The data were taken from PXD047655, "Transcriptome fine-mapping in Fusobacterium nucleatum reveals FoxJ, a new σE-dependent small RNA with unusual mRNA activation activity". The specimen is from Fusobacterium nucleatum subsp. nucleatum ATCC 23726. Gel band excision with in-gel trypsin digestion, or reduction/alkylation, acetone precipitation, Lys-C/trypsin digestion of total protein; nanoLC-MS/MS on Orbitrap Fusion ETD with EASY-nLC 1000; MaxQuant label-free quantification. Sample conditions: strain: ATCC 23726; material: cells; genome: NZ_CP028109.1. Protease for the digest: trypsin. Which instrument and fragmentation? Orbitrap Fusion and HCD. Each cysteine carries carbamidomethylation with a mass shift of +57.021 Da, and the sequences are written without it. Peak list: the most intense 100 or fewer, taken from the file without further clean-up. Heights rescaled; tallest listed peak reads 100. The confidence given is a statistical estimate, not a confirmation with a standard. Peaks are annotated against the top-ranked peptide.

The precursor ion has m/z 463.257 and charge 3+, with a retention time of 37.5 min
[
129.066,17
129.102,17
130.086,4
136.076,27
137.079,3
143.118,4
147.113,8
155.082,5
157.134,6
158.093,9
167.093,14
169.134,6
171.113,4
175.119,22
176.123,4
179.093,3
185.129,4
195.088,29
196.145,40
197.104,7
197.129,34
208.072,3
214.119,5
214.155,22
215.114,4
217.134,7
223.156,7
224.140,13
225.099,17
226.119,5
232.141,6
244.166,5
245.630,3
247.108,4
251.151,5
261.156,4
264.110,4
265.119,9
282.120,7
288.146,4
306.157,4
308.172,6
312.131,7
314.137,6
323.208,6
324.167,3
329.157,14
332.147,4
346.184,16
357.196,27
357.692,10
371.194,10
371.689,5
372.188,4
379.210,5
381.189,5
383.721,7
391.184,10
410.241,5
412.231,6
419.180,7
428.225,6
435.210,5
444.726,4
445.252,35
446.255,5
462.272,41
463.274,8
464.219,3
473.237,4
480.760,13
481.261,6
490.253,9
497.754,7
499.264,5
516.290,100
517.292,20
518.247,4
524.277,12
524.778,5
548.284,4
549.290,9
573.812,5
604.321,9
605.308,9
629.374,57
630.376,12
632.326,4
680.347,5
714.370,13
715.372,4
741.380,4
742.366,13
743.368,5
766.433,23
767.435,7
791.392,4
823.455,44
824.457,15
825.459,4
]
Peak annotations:
* 175.119 = y1
* 232.141 = y2
* 346.184 = y3
* 445.252 = y4
* 516.290 = y5
* 629.374 = y6
* 766.433 = y7
* 383.721 = y7++
* 823.455 = y8
* 412.231 = y8++
* 480.760 = y9++
* 524.277 = y10++
* 573.812 = y11++
* 158.093 = y1-NH3
* 215.114 = y2-NH3
* 329.157 = y3-NH3
* 428.225 = y4-NH3
* 499.264 = y5-NH3
* 224.140 = b2-H2O
* 323.208 = b3-H2O
* 410.241 = b4-H2O
* 548.284 = b5-NH3
* 604.321 = b6-H2O
* 605.308 = b6-NH3
* 741.380 = b7-H2O
* 742.366 = b7-NH3
* 371.194 = b7-H2O++
* 371.689 = b7-NH3++
* 214.155 = a2
* 143.118 = internal AV-CO
* 157.134 = internal IA-CO
* 167.093 = internal HG-CO
* 171.113 = internal AV
* 185.129 = internal IA
* 195.088 = internal HG
* 197.104 = internal SH-CO
* 214.119 = internal VN
* 223.156 = internal HI-CO
* 225.099 = internal SH
* 251.151 = internal HI
* 264.110 = internal SHG-H2O
* 282.120 = internal SHG
* 306.157 = internal VSH-H2O
* 308.172 = internal GHI
* 324.167 = internal VSH
* 332.147 = internal HGH
* 379.210 = internal GHIA
* 381.189 = internal VSHG
* 419.180 = internal SHGH
* 176.123 = y1 M+1
* 372.188 = b7-NH3++ M+1
* 446.255 = y4 M+1
* 481.261 = y9++ M+1
* 517.292 = y5 M+1
* 524.778 = y10++ M+1
* 630.376 = y6 M+1
* 743.368 = b7-NH3 M+1
* 767.435 = y7 M+1
* 824.457 = y8 M+1
* 825.459 = y8 M+2
Ranked matches: {"QIVSHGHIAVNGR": "99%"}
Elemental formula: C59H98N22O17
Calculated mass: 1386.7480 Da
Matched intensity: 64%
Cleavages seen: 11 of 12
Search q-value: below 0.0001
Taxon: Fusobacterium nucleatum
Measured neutral mass: 1386.749 Da